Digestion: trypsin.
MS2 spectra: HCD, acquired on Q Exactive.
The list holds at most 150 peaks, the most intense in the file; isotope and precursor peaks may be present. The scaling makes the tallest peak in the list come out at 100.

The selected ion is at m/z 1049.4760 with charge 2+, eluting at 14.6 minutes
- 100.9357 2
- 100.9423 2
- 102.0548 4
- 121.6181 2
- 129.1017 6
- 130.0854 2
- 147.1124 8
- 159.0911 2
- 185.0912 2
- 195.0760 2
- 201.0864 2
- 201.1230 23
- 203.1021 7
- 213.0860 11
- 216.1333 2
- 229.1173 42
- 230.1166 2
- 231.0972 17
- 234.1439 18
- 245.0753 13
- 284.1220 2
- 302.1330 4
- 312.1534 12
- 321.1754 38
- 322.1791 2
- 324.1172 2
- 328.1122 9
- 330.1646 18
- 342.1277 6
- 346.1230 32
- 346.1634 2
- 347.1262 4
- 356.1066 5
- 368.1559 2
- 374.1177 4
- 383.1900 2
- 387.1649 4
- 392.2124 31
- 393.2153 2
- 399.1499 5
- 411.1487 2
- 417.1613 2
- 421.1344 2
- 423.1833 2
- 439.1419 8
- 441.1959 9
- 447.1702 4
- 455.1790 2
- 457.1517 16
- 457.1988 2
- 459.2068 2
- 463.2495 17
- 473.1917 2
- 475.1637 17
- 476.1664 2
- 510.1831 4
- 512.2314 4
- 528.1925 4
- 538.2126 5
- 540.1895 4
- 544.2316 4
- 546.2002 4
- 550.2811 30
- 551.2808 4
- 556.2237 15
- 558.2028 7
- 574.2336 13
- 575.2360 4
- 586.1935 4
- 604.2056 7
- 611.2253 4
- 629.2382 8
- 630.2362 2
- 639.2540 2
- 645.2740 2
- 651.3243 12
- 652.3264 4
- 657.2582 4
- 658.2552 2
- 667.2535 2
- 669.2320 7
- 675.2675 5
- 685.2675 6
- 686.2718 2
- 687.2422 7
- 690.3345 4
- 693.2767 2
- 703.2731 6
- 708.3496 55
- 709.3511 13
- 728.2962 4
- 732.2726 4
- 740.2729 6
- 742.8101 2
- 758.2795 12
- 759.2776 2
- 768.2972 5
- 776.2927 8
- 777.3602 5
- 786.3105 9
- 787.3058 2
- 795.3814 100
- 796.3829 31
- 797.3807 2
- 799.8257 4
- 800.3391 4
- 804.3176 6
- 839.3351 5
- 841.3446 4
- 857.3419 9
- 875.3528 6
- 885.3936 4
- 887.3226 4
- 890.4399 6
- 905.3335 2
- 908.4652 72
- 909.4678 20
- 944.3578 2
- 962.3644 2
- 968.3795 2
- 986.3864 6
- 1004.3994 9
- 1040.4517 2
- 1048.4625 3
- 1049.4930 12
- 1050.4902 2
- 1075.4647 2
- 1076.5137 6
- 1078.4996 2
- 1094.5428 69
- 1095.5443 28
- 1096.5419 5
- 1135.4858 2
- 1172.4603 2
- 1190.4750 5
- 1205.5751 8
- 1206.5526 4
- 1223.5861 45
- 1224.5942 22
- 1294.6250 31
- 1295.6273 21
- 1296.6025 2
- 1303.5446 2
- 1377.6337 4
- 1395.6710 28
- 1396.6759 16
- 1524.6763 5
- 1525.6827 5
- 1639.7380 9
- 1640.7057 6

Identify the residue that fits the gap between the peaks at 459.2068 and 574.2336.
The residue matching the gap of 115.0268 is aspartate (D), residue mass 115.0269.

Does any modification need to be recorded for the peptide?
No modification to report.

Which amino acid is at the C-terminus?
The residue is lysine (K).

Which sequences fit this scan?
{"VETEDETAEWLSGTSAASSK": "confident, 99%"}

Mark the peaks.
795.3814 y9, 908.4652 y10, 1094.5428 y11, 708.3496 y8, 1223.5861 y12, 229.1173 b2, 321.1754 y3, 346.1230 internal-TED, 796.3829 y9+i, 392.2124 y4, 1294.6250 y13, 550.2811 y6, 1095.5443 y11+i, 1395.6710 y14, 201.1230 a2, 1224.5942 y12+i, 1295.6273 y13+i, 909.4678 y10+i, 234.1439 y2, 330.1646 b3, 475.1637 internal-ETED, 463.2495 y5, 231.0972 internal-ET, 1396.6759 y14+i, 556.2237 b5-H2O, 574.2336 b5, 245.0753 internal-ED, 709.3511 y8+i, 312.1534 b3-H2O, 651.3243 y7, 213.0860 internal-ET-H2O, 857.3419 b8-H2O, 1004.3994 b9, 786.3105 b7-H2O, 1639.7380 y16, 441.1959 b4-H2O, 328.1122 internal-TED-H2O, 147.1124 y1, 1205.5751 y12-H2O, 203.1021 internal-ET-CO, 129.1017 y1-H2O, 986.3864 b9-H2O, 685.2675 b6-H2O, 875.3528 b8, 804.3176 b7, 703.2731 b6, 1096.5419 y11+2i, 356.1066 internal-EDE-H2O, 1190.4750 b10, 551.2808 y6+i, 347.1262 internal-TED+i, 302.1330 internal-ETA, 102.0548 immonium E, 652.3264 y7+i, 374.1177 internal-EDE, 690.3345 y8-H2O, 1206.5526 y12-NH3, 387.1649 internal-AEW, 575.2360 b5+i, 417.1613 internal-DETA, 393.2153 y4+i, 322.1791 y3+i, 201.0864 internal-AE, 1172.4603 b10-H2O, 159.0911 immonium W, 284.1220 internal-ETA-H2O, 216.1333 y2-H2O, 686.2718 b6-H2O+i, 459.2068 b4, 476.1664 internal-ETED+i, 130.0854 y1-NH3, 797.3807 y9+2i

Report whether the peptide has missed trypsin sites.
No missed sites.

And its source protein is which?
Translocon-associated protein subunit alpha (ssr1, Q54R45, Dictyostelium discoideum), residues 205 to 224.

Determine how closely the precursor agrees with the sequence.
The error is -0.5 ppm relative to the theoretical m/z of 1049.4766.

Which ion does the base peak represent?
m/z 795.3814 is assigned as y9, that is, the last 9 residues (SGTSAASSK), charge 1+.